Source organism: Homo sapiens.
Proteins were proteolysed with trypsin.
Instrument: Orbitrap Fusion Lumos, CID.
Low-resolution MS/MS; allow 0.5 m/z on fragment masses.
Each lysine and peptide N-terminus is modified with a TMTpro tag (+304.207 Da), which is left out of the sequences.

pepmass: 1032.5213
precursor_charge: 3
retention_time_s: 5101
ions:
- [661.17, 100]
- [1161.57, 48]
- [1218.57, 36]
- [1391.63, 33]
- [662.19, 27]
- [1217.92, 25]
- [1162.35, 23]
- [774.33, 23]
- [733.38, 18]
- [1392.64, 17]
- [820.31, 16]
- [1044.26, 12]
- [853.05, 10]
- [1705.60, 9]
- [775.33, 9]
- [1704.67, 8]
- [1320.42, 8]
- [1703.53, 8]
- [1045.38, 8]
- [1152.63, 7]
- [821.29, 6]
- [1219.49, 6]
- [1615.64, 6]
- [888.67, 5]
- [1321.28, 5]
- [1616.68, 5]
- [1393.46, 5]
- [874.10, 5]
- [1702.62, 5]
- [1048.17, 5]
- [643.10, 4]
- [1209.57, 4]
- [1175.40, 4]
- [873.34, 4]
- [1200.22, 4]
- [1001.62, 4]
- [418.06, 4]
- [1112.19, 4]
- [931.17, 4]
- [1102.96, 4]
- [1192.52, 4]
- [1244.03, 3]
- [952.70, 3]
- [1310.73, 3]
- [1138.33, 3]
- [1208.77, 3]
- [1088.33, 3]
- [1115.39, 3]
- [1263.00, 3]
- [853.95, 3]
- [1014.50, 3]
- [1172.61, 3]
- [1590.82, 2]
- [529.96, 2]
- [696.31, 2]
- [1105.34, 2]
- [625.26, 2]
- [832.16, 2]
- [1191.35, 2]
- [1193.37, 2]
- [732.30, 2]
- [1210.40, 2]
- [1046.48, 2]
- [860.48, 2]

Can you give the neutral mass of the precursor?
Mass (neutral) 3094.542 Da, computed as (m/z − 1.00728) × 3.

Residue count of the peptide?
Number of residues: 28.

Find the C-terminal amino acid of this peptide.
R (arginine).

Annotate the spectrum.
* 418.06 = b1
* 643.10 = y6-18
* 661.17 = y6
* 662.19 = y6 13C
* 733.38 = b4
* 774.33 = y7
* 775.33 = y7 13C
* 820.31 = b5
* 821.29 = b5 13C
* 853.05 = b15(2+) or y16(2+)
* 873.34 = y8
* 1102.96 = b20-18(2+)
* 1138.33 = y23(2+)
* 1152.63 = b21-18(2+)
* 1161.57 = b21(2+)
* 1175.40 = y11
* 1192.52 = b9
* 1193.37 = b9 13C
* 1218.57 = b22(2+)
* 1320.42 = b11
* 1321.28 = b11 13C
* 1391.63 = b12 or y13

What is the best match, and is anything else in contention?
ITTLSPMGSGAAPSEESSSQVLPSSSQR (0.99)